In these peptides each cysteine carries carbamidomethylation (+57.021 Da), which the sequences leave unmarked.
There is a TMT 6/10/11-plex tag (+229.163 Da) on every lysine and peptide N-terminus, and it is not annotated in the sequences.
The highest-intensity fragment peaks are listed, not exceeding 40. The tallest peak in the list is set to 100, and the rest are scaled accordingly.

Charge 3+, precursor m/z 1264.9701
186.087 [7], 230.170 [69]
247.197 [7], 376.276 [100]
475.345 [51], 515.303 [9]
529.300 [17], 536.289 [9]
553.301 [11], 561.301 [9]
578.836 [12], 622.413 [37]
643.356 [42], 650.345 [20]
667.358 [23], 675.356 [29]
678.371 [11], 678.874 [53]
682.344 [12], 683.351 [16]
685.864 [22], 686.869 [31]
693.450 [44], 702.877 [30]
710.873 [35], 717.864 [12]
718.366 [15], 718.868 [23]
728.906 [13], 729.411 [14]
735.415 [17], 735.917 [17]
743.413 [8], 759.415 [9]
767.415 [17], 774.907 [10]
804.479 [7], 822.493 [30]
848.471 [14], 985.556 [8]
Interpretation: no confident match

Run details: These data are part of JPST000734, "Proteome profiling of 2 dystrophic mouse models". The sample derives from Mus musculus. Sample conditions: strain: C57BL/6 background; material: tibialis anterior muscle; health: mixed: healthy and Duchenne muscular dystrophy models; multiplexed genotypes: wild type, mdx, mdx52 (3 mice each); fraction: IEF fraction 23. Cleavage enzyme: trypsin. Data were collected with HCD fragmentation on Q Exactive.